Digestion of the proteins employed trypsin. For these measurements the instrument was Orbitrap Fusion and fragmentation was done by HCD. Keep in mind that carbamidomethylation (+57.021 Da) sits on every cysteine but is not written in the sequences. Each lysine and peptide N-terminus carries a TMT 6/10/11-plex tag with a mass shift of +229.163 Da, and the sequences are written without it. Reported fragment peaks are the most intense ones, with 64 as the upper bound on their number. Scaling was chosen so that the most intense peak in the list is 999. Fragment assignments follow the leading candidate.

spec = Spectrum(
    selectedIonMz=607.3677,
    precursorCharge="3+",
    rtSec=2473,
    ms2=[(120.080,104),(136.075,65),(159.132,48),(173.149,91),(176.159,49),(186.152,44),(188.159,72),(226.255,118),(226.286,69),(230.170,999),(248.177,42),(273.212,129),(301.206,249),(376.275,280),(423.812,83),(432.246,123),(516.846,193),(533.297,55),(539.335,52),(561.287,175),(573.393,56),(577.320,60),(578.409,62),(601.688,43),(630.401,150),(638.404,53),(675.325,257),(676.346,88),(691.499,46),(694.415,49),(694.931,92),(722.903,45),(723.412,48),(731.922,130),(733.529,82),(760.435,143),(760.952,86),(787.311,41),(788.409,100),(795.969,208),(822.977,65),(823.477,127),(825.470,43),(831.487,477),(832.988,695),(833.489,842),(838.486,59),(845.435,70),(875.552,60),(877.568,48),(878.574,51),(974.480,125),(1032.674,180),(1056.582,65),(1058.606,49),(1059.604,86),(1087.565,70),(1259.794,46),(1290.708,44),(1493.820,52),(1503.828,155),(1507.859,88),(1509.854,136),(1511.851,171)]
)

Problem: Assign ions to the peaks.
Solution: 230.170 tag ion | 273.212 a1 | 301.206 b1 | 376.275 y1 | 423.812 y3^2+ | 432.246 b2 | 516.846 y5^2+ | 533.297 a3 | 561.287 b3 | 573.393 y6^2+ | 601.688 p-17^3+ | 630.401 y7^2+ | 675.325 b4 | 694.931 y8^2+ | 722.903 b9^2+ | 733.529 y2 | 760.435 y9^2+ | 788.409 b5 | 845.435 b6 | 974.480 b7 | 1032.674 y5 | 1087.565 b8 | 1259.794 y7

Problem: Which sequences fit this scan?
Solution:
1) AMENIGELKK: 99%

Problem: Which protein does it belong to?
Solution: Probable ATP-dependent RNA helicase DDX46 (DDX46, Q7L014), residues 178 to 187.

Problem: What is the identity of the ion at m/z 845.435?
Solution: m/z 845.435 represents b6, namely the first 6 residues (AMENIG), charge 1+.